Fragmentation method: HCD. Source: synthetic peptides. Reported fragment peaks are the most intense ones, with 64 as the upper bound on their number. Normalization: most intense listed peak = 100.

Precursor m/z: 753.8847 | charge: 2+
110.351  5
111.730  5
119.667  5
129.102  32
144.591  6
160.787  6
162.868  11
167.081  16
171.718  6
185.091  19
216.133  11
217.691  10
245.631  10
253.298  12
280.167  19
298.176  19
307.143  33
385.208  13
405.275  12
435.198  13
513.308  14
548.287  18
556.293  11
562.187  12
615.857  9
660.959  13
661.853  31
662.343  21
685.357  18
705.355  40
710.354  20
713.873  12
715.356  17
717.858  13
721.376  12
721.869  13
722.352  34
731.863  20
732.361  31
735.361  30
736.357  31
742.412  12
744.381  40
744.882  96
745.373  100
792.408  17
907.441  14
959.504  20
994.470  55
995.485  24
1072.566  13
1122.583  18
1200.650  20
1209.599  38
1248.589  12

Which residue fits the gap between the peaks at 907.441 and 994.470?
For a gap of 87.029, the match is serine (S), with residue mass 87.032.

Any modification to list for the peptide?
Yes - carbamidomethylation on C12.

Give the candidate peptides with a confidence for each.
{"PSISKSDLMLQC[Carbamidomethyl]K": "99%"}

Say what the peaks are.
y1-H2O at 129.102 | b2-H2O at 167.081 | b2 at 185.091 | int(SK) at 216.133 | b3-H2O at 280.167 | b3 at 298.176 | y2 at 307.143 | b4 at 385.208 | y3 at 435.198 | b5 at 513.308 | y4 at 548.287 | y11(2+) at 661.853 | y12(2+) at 705.355 | b7 at 715.356 | precursor-H2O(2+) at 744.882 | precursor-NH3(2+) at 745.373 | y6 at 792.408 | y7 at 907.441 | b9 at 959.504 | y8 at 994.470 | b10 at 1072.566 | y9 at 1122.583 | b11 at 1200.650 | y10 at 1209.599

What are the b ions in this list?
b2, b3, b4, b5, b7, b9, b10 and b11.